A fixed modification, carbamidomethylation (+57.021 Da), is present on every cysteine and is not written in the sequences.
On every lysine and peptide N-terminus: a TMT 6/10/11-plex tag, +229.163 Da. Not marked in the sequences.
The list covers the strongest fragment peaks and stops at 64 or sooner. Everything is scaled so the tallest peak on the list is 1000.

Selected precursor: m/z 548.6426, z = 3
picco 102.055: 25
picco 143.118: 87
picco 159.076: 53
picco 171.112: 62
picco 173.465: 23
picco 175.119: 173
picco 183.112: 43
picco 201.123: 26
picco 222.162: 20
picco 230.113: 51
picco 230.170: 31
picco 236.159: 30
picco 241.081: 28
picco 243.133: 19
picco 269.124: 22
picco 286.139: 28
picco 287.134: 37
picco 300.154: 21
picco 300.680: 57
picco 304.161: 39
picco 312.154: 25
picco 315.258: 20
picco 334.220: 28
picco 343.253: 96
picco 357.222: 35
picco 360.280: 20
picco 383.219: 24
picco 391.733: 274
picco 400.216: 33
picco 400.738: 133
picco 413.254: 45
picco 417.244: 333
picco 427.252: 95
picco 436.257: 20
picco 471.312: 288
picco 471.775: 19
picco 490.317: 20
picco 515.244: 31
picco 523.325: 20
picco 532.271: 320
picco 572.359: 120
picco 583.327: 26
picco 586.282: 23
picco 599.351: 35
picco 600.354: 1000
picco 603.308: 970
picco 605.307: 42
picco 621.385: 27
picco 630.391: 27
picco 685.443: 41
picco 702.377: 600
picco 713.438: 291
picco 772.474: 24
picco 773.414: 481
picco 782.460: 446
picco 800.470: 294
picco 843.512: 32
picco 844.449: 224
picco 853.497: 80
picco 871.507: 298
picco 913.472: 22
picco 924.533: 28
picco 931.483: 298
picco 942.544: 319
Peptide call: LQELSAAVADLER
Confidence: almost certain
Modifications: only the fixed ones; Molecular formula: C68[13C]4H123N18[15N]O24; Calculated monoisotopic mass: 1642.9093 Da; Precursor error: -2.0 ppm; Matched intensity: 87%; Species: Chaetomium thermophilum; Observed mass: 1642.906 Da; Residues whose order the peaks leave open: none
Identified fragments:
mz,ion
102.055,imm. E
143.118,int. AV-CO
159.076,int. SA
171.112,int. AV
175.119,y(1)
183.112,int. LS-H2O
201.123,int. LS
230.113,int. SAA
230.170,whole tag
243.133,int. EL
286.139,int. VAD
287.134,y(2)-NH3
300.154,int. ADL
304.161,y(2)
315.258,a(1)
343.253,b(1)
400.216,y(3)-NH3
417.244,y(3)
471.312,b(2)
515.244,y(4)-NH3
532.271,y(4)
572.359,a(3)
583.327,b(3)-NH3
586.282,y(5)-NH3
600.354,b(3)
603.308,y(5)
685.443,a(4)
702.377,y(6)
713.438,b(4)
772.474,a(5)
773.414,y(7)
782.460,b(5)-H2O
800.470,b(5)
843.512,a(6)
844.449,y(8)
853.497,b(6)-H2O
871.507,b(6)
913.472,y(9)-H2O
924.533,b(7)-H2O
931.483,y(9)
942.544,b(7)

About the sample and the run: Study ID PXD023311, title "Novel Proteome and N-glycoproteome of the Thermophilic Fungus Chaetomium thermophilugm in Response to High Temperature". Organism: Thermochaetoides thermophila. Sample conditions: strain: CGMCC 3.17990; material: mycelium; medium: CCM medium; time: 3 days growth; temperature: 30, 50 and 55 °C mixed in one TMT set; fraction: 17. The digesting enzyme was trypsin. These are HCD spectra acquired on Q Exactive Plus.